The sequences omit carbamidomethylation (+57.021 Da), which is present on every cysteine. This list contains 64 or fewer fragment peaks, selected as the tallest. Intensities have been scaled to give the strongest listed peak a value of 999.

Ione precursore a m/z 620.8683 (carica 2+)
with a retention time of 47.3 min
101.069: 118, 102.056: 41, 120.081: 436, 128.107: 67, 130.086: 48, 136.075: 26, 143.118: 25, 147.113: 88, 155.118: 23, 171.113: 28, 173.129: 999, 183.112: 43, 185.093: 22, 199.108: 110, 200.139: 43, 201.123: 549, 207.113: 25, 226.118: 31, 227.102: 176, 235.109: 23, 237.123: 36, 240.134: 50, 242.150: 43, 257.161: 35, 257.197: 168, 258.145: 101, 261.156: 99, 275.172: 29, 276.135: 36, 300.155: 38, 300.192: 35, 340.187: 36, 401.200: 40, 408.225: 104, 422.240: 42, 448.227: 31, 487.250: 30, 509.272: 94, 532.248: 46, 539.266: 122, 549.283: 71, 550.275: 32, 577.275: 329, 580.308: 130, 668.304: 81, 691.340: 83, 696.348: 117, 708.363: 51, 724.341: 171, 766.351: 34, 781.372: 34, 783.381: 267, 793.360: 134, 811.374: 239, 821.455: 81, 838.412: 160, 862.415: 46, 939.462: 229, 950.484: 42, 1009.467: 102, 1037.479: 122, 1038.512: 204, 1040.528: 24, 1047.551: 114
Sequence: QVLQALGDGIVK
Conf.: 60%
Precursor neutral mass: 1239.722 Da
Marked peaks:
mz,ion
130.09,y1-NH3
147.11,y1
200.14,a2
Likely also present: RFGSEFSPELQASFQK [z=3] - y2 275.17, y3 422.24, b4 448.23, y4 509.27, b5 577.28, y5 580.31, y6 708.36, b6 724.34, b7 811.37, y7 821.46, y9 1047.55

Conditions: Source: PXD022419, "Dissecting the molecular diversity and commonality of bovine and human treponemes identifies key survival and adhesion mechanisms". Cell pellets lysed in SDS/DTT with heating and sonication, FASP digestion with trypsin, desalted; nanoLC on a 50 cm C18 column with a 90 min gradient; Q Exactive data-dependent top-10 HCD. The sample: organism: Treponema pedis; material: cell pellet. The protein sample was treated with trypsin for digestion. Instrument used: Q Exactive.